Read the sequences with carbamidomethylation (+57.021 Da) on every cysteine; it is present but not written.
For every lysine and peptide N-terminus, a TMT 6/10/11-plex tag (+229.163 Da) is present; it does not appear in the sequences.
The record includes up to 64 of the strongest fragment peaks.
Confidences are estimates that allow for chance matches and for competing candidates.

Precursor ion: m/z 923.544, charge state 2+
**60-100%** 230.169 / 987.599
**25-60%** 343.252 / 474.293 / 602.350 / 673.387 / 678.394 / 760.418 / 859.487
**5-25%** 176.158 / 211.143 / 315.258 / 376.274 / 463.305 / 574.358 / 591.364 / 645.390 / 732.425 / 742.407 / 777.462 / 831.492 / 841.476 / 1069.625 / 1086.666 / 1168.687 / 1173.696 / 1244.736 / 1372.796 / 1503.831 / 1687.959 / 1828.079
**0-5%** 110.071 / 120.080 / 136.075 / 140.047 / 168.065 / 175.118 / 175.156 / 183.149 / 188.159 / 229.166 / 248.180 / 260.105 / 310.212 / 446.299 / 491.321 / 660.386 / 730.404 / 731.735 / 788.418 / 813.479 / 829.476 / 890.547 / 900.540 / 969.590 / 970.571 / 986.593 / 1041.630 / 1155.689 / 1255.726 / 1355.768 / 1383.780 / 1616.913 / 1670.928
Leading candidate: LMQASVPLVSQSK
P(correct): 99%
Monoisotopic mass: 1845.0800 Da
Bonds covered: 12 of 12
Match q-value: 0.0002
Measured neutral mass: 1845.073 Da
Order taken from the database: none
Ions assigned: 183.149 -> PL-CO internal, 211.143 -> PL internal, 230.169 -> whole tag, 260.105 -> MQ internal, 310.212 -> VPL internal, 315.258 -> a(1), 343.252 -> b(1), 376.274 -> y(1), 446.299 -> a(2), 463.305 -> y(2), 474.293 -> b(2), 574.358 -> a(3), 591.364 -> y(3), 602.350 -> b(3), 645.390 -> a(4), 660.386 -> y(4)-H2O, 673.387 -> b(4), 678.394 -> y(4), 732.425 -> a(5), 742.407 -> b(5)-H2O, 760.418 -> b(5), 777.462 -> y(5), 831.492 -> a(6), 841.476 -> b(6)-H2O, 859.487 -> b(6), 890.547 -> y(6), 969.590 -> y(7)-H2O, 970.571 -> y(7)-NH3, 987.599 -> y(7), 1041.630 -> a(8), 1069.625 -> b(8), 1086.666 -> y(8), 1155.689 -> y(9)-H2O, 1168.687 -> b(9), 1173.696 -> y(9), 1244.736 -> y(10), 1255.726 -> b(10), 1355.768 -> y(11)-NH3, 1372.796 -> y(11), 1383.780 -> b(11), 1503.831 -> y(12)

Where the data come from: In terms of species, the sample is from Nematostella vectensis. The sample: material: decellularized mesoglea (extracellular matrix). The digesting enzyme was trypsin. Data acquired on Q Exactive.